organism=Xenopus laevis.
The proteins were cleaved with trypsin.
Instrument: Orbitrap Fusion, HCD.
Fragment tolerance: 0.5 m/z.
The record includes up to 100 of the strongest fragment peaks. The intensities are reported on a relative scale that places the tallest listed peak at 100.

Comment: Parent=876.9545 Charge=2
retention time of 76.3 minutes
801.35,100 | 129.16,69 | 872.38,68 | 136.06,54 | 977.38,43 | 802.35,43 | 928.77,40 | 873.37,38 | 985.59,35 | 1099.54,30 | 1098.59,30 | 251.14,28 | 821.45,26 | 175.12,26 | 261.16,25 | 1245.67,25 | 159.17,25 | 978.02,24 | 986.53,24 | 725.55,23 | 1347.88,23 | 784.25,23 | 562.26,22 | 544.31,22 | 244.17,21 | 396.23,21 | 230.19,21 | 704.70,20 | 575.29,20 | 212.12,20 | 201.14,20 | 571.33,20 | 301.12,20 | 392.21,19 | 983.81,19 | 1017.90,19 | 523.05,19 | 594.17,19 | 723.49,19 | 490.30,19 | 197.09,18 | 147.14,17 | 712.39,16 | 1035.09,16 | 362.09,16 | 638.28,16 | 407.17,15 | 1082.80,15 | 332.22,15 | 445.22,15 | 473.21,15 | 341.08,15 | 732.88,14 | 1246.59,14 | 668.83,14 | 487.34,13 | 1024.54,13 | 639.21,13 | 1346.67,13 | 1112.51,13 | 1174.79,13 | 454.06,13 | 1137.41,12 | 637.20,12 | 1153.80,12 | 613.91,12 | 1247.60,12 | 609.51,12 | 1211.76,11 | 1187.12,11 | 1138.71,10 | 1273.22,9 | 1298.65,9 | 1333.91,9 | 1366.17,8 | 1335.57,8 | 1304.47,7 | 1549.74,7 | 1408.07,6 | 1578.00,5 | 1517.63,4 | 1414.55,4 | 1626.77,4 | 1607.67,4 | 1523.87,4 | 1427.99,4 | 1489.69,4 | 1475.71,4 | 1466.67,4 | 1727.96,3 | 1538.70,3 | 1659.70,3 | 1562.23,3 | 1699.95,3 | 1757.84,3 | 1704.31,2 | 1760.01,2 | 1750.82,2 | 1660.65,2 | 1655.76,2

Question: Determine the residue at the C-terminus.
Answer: K, lysine.

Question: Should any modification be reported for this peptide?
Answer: No modifications to list.

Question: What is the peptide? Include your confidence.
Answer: FMQTFLLAPEGSVANK
Certainty: high
Alternative assignments: none in contention

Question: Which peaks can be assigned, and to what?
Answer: 129.16 (y1-H2O); 147.14 (y1); 244.17 (y2-NH3); 251.14 (a2); 261.16 (y2); 332.22 (y3); 407.17 (b3); 575.29 (y6); 637.20 (b5-H2O); 638.28 (b5-NH3); 801.35 (y8); 802.35 (y8 isotope); 872.38 (y9); 873.37 (y9 isotope); 985.59 (y10); 986.53 (y10 isotope); 1098.59 (y11); 1245.67 (y12); 1246.59 (y12 isotope); 1304.47 (b12-H2O); 1346.67 (y13); 1475.71 (b14-NH3)

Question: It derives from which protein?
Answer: GTPase activating protein (SH3 domain) binding protein 1 L homeolog isoform X1 (g3bp1.L, A0A8J0UF42), residues 141 to 156.

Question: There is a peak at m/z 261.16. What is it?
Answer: Peak at m/z 261.16, assigned y2: the last 2 residues (NK), charge 1+.